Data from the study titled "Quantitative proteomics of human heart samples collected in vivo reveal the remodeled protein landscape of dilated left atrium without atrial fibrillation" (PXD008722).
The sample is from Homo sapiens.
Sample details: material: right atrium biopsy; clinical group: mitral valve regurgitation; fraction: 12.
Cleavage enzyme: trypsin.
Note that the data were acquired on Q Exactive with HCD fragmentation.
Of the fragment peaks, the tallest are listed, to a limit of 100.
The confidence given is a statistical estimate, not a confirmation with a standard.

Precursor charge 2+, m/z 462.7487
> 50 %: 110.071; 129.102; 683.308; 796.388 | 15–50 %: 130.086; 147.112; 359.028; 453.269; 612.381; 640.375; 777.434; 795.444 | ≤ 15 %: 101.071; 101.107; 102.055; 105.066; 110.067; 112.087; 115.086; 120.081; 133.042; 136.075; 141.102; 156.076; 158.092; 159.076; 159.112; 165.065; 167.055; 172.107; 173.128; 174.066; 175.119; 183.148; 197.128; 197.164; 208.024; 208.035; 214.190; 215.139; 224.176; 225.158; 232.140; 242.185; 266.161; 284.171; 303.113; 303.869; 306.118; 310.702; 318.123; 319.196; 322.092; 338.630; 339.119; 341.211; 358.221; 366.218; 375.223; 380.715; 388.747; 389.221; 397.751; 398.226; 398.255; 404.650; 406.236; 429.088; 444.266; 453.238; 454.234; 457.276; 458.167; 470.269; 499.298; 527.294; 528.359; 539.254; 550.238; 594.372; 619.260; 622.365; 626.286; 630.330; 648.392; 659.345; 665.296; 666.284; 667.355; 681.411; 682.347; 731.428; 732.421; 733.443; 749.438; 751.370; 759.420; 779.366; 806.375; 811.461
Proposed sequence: KLGSGSYGR [very high]
Mods: none; Chemical formula: C39H65N13O13; Calculated monoisotopic mass: 923.4825 Da; Precursor mass error: +0.4 ppm; Intensity explained: 24%; Cleavages seen: 6 of 8; Neutral mass: 923.483 Da
Annotated peaks: 101.107: a1; 112.087: Imm-R-NH3; 136.075: Imm-Y; 158.092: y1-NH3; 175.119: y1; 214.190: a2; 224.176: b2-H2O; 225.158: b2-NH3; 232.140: y2; 242.185: b2; 454.234: p-NH3(2+); 539.254: y5; 626.286: y6; 665.296: y7-H2O; 666.284: y7-NH3; 683.308: y7; 779.366: y8-NH3; 796.388: y8